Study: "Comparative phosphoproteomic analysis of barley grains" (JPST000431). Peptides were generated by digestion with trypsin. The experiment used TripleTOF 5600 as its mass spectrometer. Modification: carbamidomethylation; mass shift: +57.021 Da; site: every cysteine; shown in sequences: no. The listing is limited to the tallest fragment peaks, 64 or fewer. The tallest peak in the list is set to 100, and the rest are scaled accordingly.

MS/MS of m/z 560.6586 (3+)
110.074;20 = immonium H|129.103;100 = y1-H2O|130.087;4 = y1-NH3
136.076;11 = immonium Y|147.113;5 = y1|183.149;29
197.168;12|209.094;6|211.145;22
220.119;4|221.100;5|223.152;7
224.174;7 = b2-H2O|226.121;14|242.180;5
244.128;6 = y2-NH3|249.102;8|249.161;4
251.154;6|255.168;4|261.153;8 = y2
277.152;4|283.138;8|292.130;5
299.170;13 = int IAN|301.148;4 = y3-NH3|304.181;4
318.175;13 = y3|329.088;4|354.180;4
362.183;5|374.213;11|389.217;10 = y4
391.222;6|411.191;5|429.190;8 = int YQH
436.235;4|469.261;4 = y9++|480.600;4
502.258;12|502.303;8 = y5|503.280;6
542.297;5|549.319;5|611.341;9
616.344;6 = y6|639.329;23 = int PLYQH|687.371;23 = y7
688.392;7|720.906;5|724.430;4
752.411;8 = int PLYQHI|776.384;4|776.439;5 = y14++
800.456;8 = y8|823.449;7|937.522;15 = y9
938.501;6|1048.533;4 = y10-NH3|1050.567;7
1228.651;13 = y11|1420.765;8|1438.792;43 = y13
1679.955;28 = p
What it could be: {"KIPLYQHIANLAGNK": "near certain, 99%"}
PTMs: none | Elemental formula: C77H126N22O20 | Error: +1.2 ppm | Share of listed intensity explained: 59% | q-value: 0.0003 | Residues the ladder does not order: P3-L4, Y5-Q6